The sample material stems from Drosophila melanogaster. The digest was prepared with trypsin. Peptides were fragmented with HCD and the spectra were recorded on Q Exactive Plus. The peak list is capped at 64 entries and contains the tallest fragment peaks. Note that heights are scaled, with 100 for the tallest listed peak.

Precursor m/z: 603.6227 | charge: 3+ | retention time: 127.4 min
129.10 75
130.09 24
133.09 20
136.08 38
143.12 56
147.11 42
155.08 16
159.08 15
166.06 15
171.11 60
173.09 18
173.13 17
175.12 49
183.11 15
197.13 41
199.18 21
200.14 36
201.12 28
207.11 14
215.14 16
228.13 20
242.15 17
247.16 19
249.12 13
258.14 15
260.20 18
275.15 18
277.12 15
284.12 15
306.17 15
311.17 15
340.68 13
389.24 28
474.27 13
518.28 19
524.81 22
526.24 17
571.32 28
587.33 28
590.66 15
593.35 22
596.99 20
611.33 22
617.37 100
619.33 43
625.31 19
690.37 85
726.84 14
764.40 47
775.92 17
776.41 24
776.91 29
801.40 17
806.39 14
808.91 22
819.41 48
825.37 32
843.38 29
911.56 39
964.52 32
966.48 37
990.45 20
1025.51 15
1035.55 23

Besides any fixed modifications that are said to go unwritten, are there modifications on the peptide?
None.

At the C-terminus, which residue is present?
Lysine (K).

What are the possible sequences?
VPHYQMSFEATELEK, 99%

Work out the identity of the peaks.
y1	147.11
y3	389.24
y4	518.28
y5	619.33
y6	690.37
y7	819.41
y8	966.48
b2	197.13
b5	625.31
b7	843.38
b8	990.45
y1-H2O	129.10
y1-NH3	130.09
y2-H2O	258.14
y7-H2O	801.40
b7-H2O	825.37
int PHYQ	526.24
imm Y	136.08
Likely also present: GLASIM(+15.99)PPIYK, 2+, precursor 603.33. Ions: b2 171.11, b3 242.15, y5 617.37, y6 764.40, y8 964.52, y9 1035.55